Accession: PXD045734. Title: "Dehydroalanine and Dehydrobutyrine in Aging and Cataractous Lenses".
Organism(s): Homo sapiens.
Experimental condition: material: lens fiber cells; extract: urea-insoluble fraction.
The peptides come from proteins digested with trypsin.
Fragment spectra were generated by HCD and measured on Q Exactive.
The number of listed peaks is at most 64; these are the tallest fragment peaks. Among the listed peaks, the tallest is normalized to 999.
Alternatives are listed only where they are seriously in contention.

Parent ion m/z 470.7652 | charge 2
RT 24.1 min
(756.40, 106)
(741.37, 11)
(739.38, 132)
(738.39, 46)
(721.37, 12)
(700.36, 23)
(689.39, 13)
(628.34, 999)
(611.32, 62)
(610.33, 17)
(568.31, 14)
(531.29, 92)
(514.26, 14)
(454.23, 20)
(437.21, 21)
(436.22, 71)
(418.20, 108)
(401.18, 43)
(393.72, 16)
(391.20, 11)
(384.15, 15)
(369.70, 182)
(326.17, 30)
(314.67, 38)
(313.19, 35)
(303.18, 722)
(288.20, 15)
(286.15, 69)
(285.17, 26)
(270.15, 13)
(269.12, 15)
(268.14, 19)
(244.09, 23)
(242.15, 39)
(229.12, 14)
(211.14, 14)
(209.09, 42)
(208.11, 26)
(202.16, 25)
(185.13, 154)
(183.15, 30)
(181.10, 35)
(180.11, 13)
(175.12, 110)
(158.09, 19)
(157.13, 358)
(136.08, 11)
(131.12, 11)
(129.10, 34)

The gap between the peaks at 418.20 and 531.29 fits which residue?
It works out to 113.09, which fits leucine or isoleucine (L/I) (residue mass 113.08).

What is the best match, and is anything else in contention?
ALQPLN[+0.9840]QR (confidence 99%)

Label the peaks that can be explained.
y1 (175.12), y2 (303.18), y3 (418.20), y4 (531.29), y5 (628.34), y5^2+ (314.67), y6 (756.40), b2 (185.13), b3 (313.19), y1-17 (158.09), y2-18 (285.17), y2-17 (286.15), y3-17 (401.18), y4-17 (514.26), y5-17 (611.32), y6-17 (739.38), a2 (157.13), int(PL-28) (183.15), int(PL) (211.14), int(LN[+0.9840]) (229.12), int(LQ) (242.15), int(N[+0.9840]Q) (244.09), int(PLN[+0.9840]) (326.17), int(QPLN[+0.9840]) (454.23)

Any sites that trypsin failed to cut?
There are none.